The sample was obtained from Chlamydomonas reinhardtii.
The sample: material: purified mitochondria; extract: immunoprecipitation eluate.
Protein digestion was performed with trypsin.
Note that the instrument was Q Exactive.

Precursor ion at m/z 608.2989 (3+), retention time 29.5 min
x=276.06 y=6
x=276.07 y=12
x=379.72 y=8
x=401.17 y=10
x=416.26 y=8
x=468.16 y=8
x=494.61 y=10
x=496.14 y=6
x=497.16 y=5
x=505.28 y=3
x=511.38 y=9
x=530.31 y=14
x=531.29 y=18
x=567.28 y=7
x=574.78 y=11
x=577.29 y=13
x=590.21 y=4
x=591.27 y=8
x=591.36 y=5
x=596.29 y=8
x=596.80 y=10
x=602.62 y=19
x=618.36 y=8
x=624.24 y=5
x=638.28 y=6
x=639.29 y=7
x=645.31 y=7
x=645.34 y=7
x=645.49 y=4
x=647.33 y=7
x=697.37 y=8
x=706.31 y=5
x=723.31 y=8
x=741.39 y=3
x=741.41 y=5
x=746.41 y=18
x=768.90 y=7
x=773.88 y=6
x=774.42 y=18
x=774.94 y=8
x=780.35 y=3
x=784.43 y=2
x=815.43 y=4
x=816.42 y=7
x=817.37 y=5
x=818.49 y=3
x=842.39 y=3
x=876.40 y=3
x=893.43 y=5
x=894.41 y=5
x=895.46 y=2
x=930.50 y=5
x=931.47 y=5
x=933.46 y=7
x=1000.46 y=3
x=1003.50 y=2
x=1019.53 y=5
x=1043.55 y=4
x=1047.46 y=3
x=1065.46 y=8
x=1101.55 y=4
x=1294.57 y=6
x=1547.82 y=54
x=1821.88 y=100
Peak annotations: y4 416.26 | y5 530.31 | y6 645.34 | y7++ 379.72 | y8 815.43 | y10 1043.55 | y15 1547.82 | y15++ 774.42 | b2 276.06 | b4 496.14 | b5 624.24 | b6 723.31 | b8 893.43 | b10 1065.46 | y7-NH3 741.39 | b8-NH3 876.40 | b10-H2O 1047.46 | b12-H2O++ 638.28 | a4 468.16 | precursor-NH3+++ 602.62
Best match: DC(cam)GYKVGLN(deam)GIDNGAIR, fairly high
Chemical formula: C76H123N23O27S
Cleavages seen: 11 of 16
Protein match: Acyl-coenzyme A oxidase (CHLRE_05g232002v5, A0A2K3DRX6)
Organism: Chlamydomonas reinhardtii
Order taken from the database: D1-C2, G3-Y4, G14-R17